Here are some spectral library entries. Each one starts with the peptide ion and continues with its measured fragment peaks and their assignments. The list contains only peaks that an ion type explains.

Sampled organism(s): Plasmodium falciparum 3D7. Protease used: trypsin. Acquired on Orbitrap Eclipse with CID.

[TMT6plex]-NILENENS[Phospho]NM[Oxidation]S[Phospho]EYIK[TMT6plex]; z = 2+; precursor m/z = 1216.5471
376.275,"413" [y1+]
457.297,"170" [b2+]
489.360,"171" [y2+]
570.381,"260" [b3+]
652.423,"349" [y3+]
699.424,"558" [b4+]
781.466,"246" [y4+]
813.467,"271" [b5+]
942.509,"443" [b6+]
1056.554,"450" [b7+]
1125.574,"440" [b8-H3PO4+]
1184.548,"999" [parent-CH4SO++]
1278.565,"192" [y8-H3PO4+]
1392.610,"161" [y9-H3PO4+]
1553.656,"158" [b11-H3PO4+]
1635.694,"211" [y11-H3PO4+]
1682.696,"242" [b12-H3PO4+]
1733.670,"215" [y11+]
1845.745,"153" [b13-H3PO4+]
1958.840,"381" [b14-H3PO4+]
Est. probability: 99%

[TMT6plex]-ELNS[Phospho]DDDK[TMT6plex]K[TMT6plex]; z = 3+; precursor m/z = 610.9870
230.170,"146" [intact tag]
359.213,"123" [b1+]
367.271,"999" [y2++]
376.276,"91" [y1+]
424.784,"793" [y3++]
472.297,"81" [b2+]
473.294,"92" [y4-H2O++]
482.297,"865" [y4++]
539.811,"232" [y5++]
631.343,"82" [y7-H3PO4++]
631.844,"93" [y7-H3PO4++ isotope]
655.361,"146" [b4-H3PO4+]
687.885,"125" [y8-H3PO4++]
688.383,"165" [y8-H3PO4++ isotope]
770.388,"381" [b5-H3PO4+]
868.365,"111" [b5+]
885.414,"312" [b6-H3PO4+]
983.393,"104" [b6+]
1000.440,"285" [b7-H3PO4+]
1098.416,"88" [b7+]
Est. probability: 99%

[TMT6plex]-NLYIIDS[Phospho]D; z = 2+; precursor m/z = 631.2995
203.066,"32" [y2-H3PO4+]
230.170,"17" [intact tag]
301.043,"41" [y2+]
318.093,"415" [y3-H3PO4+]
416.070,"314" [y3+]
431.177,"171" [y4-H3PO4+]
457.297,"67" [b2+]
511.145,"31" [y4-H2O+]
529.154,"398" [y4+]
544.261,"42" [y5-H3PO4+]
620.361,"245" [b3+]
622.295,"35" [parent-H2O++]
642.238,"131" [y5+]
733.445,"789" [b4+]
805.302,"59" [y6+]
846.528,"999" [b5+]
961.556,"130" [b6+]
Est. probability: 99%